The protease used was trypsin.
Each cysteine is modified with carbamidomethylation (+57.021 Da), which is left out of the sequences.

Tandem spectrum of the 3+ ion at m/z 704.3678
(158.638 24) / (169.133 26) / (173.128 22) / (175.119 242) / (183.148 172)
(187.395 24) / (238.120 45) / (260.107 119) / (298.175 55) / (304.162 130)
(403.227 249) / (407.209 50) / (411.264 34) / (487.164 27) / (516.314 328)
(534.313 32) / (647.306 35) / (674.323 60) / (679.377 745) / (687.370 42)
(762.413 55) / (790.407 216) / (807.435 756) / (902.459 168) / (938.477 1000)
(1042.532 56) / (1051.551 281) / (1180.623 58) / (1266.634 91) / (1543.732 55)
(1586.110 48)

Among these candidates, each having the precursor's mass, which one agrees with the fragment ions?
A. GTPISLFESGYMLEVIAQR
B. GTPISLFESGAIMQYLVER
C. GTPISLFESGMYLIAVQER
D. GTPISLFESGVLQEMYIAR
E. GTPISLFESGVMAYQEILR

Answer: B

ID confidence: 99%
Fragment ions:
  175.119 y1
  238.120 b3-H2O
  260.107 int(MQ)
  298.175 int(PIS)
  304.162 y2
  403.227 y3
  516.314 y4
  679.377 y5
  687.370 int(PISLFE)
  790.407 y6-NH3
  807.435 y6
  938.477 y7
  1042.532 b11-H2O
  1051.551 y8